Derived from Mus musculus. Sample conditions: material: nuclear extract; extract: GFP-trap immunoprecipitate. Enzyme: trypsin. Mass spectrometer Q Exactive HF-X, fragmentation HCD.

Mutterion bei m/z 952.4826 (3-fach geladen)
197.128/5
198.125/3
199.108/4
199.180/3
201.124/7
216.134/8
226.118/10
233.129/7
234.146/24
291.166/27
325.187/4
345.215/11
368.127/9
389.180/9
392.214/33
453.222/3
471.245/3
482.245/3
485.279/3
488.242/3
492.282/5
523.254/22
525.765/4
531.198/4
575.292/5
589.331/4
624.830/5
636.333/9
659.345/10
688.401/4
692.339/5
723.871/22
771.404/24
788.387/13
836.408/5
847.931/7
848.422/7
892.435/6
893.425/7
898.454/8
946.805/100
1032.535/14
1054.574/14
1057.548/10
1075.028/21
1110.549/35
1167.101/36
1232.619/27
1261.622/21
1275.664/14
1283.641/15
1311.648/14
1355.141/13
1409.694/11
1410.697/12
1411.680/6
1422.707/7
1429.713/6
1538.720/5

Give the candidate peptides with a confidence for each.
ELWDRLQIPEEEREPVEAIMTGSK - 0.99

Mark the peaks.
197.128 is int. PV; 216.134 is y2-H2O; 234.146 is y2; 291.166 is y3; 392.214 is y4; 471.245 is b7 2+; 523.254 is y5; 636.333 is y6; 659.345 is y12 2+; 723.871 is y13 2+; 788.387 is y14 2+; 836.408 is y8; 847.931 is b13 2+; 892.435 is y16-H2O 2+; 946.805 is prec-NH3 3+; 1032.535 is y10; 1054.574 is b8; 1075.028 is b17 2+; 1110.549 is b18 2+; 1167.101 is b19 2+; 1232.619 is b20 2+; 1311.648 is b22 2+; 1355.141 is b23 2+; 1409.694 is b11; 1410.697 is b11 isotope; 1429.713 is y13-NH3; 1538.720 is b12

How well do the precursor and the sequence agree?
The mass error is +3.1 ppm, as the calculated m/z is 952.4796.

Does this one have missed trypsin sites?
n = 2; after R5 and R13.

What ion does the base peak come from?
The identity of the m/z 946.805 peak is prec-NH3 3+: the whole peptide after loss of ammonia.